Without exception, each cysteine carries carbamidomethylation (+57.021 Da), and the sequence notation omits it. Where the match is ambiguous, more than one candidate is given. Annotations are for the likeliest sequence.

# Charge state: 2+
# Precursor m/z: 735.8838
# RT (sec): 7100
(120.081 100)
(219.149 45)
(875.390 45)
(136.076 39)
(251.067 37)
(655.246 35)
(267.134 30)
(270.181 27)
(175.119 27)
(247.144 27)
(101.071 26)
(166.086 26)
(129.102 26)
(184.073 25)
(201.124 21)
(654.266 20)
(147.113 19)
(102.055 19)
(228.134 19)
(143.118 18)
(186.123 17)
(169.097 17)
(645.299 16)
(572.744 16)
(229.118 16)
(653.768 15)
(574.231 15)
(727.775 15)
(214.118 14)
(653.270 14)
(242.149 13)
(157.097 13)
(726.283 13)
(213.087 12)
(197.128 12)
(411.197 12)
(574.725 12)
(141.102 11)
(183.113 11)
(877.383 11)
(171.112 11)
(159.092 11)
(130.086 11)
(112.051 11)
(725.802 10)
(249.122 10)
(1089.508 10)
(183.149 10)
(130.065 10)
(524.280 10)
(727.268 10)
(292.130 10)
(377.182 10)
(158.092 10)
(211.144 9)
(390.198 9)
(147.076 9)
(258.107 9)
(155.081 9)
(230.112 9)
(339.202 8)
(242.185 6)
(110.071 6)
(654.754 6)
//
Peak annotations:
m/z 147.113: y(1)
m/z 390.198: y(4)
m/z 875.390: y(8)
m/z 157.097: b(2)
m/z 270.181: b(3)
m/z 130.086: y(1)-17
m/z 186.123: y(2)-18
m/z 645.299: y(6)-18
m/z 129.102: a(2)
m/z 242.185: a(3)
m/z 159.092: Imm-W
Possible sequences:
1. VGLLNVPDW[+15.9949]ADAGK, unlikely
Neutral mass: 1469.753 Da

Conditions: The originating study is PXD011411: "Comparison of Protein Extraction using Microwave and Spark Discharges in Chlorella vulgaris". This sample is of Chlorella vulgaris origin. Recorded for this sample: material: whole cells; treatment: spark discharge; extract: pellet; time: directly processed. Digestion protease: trypsin. Instrument = Q Exactive; fragmentation = HCD.